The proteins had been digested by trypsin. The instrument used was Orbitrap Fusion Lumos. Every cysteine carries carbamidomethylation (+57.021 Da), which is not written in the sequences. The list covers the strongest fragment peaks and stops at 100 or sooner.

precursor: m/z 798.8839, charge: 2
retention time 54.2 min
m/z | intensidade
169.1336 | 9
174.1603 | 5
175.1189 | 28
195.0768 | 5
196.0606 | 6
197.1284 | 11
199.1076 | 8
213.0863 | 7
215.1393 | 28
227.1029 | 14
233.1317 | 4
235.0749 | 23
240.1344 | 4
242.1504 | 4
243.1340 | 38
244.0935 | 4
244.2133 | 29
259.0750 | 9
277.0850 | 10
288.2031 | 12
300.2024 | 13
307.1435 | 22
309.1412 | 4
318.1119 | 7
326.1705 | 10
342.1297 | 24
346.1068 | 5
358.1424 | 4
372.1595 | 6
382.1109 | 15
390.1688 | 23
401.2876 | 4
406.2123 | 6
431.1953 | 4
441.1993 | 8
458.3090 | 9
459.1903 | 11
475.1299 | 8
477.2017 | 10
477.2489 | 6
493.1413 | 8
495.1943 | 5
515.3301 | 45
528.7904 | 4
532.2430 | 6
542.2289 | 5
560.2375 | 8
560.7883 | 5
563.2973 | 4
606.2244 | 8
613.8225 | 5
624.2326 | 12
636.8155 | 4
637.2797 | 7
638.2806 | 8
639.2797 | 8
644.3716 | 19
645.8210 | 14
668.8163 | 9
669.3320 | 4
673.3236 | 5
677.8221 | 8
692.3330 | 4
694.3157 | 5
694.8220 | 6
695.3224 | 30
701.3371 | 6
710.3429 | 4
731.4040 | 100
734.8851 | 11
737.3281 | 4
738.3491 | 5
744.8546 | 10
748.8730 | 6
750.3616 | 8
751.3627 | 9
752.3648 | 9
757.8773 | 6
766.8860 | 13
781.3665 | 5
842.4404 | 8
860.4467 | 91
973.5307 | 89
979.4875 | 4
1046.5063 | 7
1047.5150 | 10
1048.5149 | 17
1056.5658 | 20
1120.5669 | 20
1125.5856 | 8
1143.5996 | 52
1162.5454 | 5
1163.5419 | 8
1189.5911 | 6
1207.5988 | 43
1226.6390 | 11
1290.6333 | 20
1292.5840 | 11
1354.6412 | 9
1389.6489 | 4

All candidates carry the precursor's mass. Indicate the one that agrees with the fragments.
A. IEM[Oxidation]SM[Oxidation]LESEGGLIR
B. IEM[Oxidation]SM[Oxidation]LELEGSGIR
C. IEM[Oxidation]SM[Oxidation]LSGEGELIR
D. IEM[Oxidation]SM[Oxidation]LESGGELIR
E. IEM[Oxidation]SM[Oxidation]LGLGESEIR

A, peptide IEM[Oxidation]SM[Oxidation]LESEGGLIR. Matched b and y fragment ions: 19 for A, 15 for B, 15 for C, 17 for D and 14 for E.

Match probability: 0.99
Fragment annotation: 731.4040 y7; 860.4467 y8; 973.5307 y9; 1143.5996 y11-CH4SO; 515.3301 y5; 1207.5988 y11; 243.1340 b2; 215.1393 a2; 175.1189 y1; 390.1688 b3; 235.0749 int(M[Oxidation]S); 1290.6333 y12-CH4SO; 1056.5658 y10-CH4SO; 1120.5669 y10; 644.3716 y6; 382.1109 int(M[Oxidation]SM[Oxidation]); 645.8210 y12-CH4SO²⁺; 766.8860 precursor-CH4SO²⁺; 624.2326 b5; 288.2031 y2; 459.1903 b4-H2O; 326.1705 b3-CH4SO; 477.2017 b4; 277.0850 int(EM[Oxidation]); 259.0750 int(EM[Oxidation]-H2O); 668.8163 y12-H2O²⁺; 458.3090 y4; 1354.6412 y12; 842.4404 y8-H2O; 560.2375 b5-CH4SO; 606.2244 b5-H2O; 677.8221 y12²⁺; 372.1595 b3-H2O; 1189.5911 y11-H2O; 673.3236 b6-CH4SO; 495.1943 int(M[Oxidation]SM[Oxidation]L); 560.7883 y10²⁺; 244.0935 int(EGG); 401.2876 y3; 737.3281 b6; 528.7904 y10-CH4SO²⁺